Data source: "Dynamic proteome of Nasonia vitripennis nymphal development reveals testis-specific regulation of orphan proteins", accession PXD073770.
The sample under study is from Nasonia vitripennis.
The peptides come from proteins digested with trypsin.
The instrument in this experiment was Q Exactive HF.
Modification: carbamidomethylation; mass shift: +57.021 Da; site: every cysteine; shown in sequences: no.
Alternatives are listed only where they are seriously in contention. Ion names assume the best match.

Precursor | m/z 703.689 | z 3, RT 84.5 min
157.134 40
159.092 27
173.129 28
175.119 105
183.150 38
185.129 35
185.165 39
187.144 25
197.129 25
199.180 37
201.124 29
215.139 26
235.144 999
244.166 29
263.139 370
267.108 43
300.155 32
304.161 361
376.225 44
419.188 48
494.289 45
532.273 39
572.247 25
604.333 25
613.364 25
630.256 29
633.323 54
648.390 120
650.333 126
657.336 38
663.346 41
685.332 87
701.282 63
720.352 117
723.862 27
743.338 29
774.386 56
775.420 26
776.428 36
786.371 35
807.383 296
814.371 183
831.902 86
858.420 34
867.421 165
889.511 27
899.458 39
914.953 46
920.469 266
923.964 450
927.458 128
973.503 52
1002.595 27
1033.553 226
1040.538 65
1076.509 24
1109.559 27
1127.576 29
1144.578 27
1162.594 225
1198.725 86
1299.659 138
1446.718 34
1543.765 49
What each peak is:
157.13 → int LA-CO
173.13 → int LS-CO
175.12 → y1
185.13 → int LA
187.14 → int TI-CO
197.13 → int TI-H2O
201.12 → int LS
215.14 → int TI
235.14 → a2
263.14 → b2
267.11 → int HE
300.16 → int LAD
304.16 → y2
376.23 → b3
419.19 → y3
532.27 → y4
633.32 → y5
650.33 → y11^2
720.35 → y6
723.86 → y12^2
774.39 → y13^2
807.38 → y7
831.90 → y14^2
858.42 → y15-H2O^2
867.42 → y15^2
914.95 → y16-H2O^2
920.47 → y8
923.96 → y16^2
973.50 → y17^2
1033.55 → y9
1076.51 → b9
1144.58 → y10-H2O
1162.59 → y10
1299.66 → y11
1446.72 → y12
Proposed peptides:
1. YVLADTFHEILSSTIDER, very high, 99%
Formula: C94H145N23O32; Intensity explained: 76%; Bond coverage: 17 of 17; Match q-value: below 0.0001; From protein: Peptidase M13 N-terminal domain-containing protein (A0A7M7QV88); Residues: 104-121; Species: Nasonia vitripennis; Precursor neutral mass: 2108.045 Da; Residues whose order the peaks leave open: none